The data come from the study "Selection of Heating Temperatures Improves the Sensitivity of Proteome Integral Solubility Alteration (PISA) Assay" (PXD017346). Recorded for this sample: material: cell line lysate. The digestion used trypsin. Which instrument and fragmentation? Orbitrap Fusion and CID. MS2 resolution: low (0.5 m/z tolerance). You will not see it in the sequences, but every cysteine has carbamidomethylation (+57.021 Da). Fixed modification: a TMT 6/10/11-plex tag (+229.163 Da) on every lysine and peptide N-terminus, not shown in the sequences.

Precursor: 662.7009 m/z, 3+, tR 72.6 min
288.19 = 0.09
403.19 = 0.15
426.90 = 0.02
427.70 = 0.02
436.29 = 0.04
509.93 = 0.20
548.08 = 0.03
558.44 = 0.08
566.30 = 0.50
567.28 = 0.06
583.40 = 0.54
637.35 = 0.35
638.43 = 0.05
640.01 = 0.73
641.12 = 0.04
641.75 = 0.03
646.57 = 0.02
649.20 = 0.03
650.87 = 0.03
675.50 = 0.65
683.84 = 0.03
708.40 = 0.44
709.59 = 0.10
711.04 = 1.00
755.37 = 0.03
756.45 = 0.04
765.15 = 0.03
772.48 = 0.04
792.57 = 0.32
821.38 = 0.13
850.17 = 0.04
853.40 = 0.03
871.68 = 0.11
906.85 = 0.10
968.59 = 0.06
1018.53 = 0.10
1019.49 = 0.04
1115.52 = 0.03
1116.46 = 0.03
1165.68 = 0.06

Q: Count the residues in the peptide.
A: Length: 15 residues.

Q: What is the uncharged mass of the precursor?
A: Mass (neutral) 1985.081 Da, computed as (m/z − 1.00728) × 3.

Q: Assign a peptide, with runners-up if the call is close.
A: LINDSVFFLAAYDLR
Est. probability: 99%

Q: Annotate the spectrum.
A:
288.19: y2
403.19: y3
509.93: b7²⁺
558.44: y9²⁺
566.30: y4
567.28: y4 isotope
583.40: b8²⁺
637.35: y5
638.43: y5 isotope
640.01: b9²⁺
675.50: b10²⁺
708.40: y6
709.59: y6 isotope
711.04: b11²⁺
755.37: b5-NH3
772.48: b5
792.57: b12²⁺
821.38: y7
850.17: b13²⁺
871.68: b6
906.85: b14²⁺
968.59: y8
1018.53: b7
1019.49: b7 isotope
1115.52: y9
1116.46: y9 isotope
1165.68: b8